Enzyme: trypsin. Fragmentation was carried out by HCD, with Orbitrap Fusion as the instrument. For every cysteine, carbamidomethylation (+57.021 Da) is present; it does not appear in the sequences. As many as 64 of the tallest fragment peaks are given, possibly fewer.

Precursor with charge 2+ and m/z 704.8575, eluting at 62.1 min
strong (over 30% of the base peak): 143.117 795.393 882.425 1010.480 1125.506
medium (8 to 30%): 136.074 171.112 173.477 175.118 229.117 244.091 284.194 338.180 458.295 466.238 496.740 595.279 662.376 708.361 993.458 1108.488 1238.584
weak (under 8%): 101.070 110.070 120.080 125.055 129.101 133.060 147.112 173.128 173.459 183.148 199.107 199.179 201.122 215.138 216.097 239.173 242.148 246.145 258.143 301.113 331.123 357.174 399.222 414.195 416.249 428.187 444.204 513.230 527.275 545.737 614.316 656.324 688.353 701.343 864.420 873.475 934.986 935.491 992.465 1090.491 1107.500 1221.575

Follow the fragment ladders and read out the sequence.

Neutral mass 1407.700 Da (precursor m/z 704.8575, 2+).

We read the y series from the C-terminus, starting from water plus a proton (19.018):
y1 175.118: +156.100 = R
y2 338.180: +163.062 = Y
y3 466.238: +128.058 = Q
y4 595.279: +129.041 = E
y5 708.361: +113.082 = L/I
y6 795.393: +87.032 = S
y7 882.425: +87.032 = S
y8 1010.480: +128.055 = Q
y9 1125.506: +115.026 = D
y10 1238.584: +113.078 = L/I
Beyond the last y ion, up to the whole peptide (MH+): 170.12 = maybe A + V, or G + L/I; order not shown

The b-ion series, read from the N-terminus, with a start of 1.007 (one proton):
b2 171.112: +170.105 = maybe A + V, or G + L/I; order not shown
b3 284.194: +113.082 = L/I
b4 399.222: +115.028 = D
b5 527.275: +128.053 = Q
b6 614.316: +87.041 = S
b7 701.343: +87.027 = S

Together the steps give [gap 170.105]LDQSSLEQYR, with each open stretch written as its mass. I and L are not distinguished.

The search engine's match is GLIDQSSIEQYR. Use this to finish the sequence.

- GL: calculated 170.106, observed 170.105
Its calculated mass is 1407.699 Da, and the precursor gives 1407.700.

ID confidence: 99%
Explained peaks: 101.070 Imm-Q; 136.074 Imm-Y; 143.117 a2+; 171.112 b2+; 173.128 int(SI-CO); 175.118 y1+; 201.122 int(SI); 216.097 int(QS); 229.117 int(ID); 244.091 int(DQ); 284.194 b3+; 331.123 int(DQS); 338.180 y2+; 357.174 int(IDQ); 399.222 b4+; 444.204 int(IDQS); 466.238 y3+; 496.740 y8-H2O++; 527.275 b5+; 595.279 y4+; 614.316 b6+; 701.343 b7+; 708.361 y5+; 795.393 y6+; 864.420 y7-H2O+; 882.425 y7+; 992.465 y8-H2O+; 993.458 y8-NH3+; 1010.480 y8+; 1107.500 y9-H2O+; 1108.488 y9-NH3+; 1125.506 y9+; 1221.575 y10-NH3+; 1238.584 y10+